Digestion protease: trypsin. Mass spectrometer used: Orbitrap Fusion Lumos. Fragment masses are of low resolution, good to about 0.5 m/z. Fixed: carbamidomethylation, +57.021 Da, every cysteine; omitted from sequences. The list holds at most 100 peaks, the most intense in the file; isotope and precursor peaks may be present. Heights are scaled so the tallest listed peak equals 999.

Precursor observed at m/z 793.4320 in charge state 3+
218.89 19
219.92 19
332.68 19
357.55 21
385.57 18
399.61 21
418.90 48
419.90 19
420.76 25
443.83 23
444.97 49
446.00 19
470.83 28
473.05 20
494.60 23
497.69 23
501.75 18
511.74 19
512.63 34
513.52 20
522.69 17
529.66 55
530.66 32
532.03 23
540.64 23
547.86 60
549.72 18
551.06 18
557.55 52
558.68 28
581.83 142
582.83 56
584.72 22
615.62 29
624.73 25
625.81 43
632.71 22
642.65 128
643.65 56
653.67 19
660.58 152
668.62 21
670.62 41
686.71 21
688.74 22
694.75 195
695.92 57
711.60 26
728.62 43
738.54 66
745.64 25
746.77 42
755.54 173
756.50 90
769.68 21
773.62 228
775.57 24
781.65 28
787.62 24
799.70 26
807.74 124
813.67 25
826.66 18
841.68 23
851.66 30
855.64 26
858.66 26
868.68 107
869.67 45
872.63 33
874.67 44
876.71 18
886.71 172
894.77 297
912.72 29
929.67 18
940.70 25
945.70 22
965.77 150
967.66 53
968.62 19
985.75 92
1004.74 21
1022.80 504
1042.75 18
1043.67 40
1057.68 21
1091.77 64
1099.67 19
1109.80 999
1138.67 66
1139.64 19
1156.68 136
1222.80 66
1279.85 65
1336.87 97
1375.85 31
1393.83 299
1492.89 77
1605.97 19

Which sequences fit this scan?
1. SENTDLIIVGGGISGASLLYTVAK | confident

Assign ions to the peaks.
642.65	b6-H2O
643.65	b6-H2O isotope
694.75	y6
695.92	y6 isotope
755.54	b7-H2O
756.50	b7-H2O isotope
773.62	b7
807.74	y7
868.68	b8-H2O
886.71	b8
894.77	y8
965.77	y9
967.66	b9-H2O
968.62	b9-H2O isotope
985.75	b9
1004.74	y10-H2O
1022.80	y10
1042.75	b10
1091.77	y11-H2O
1109.80	y11
1156.68	b12
1222.80	y12
1279.85	y13
1336.87	y14
1393.83	y15
1492.89	y16

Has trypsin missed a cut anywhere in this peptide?
None present.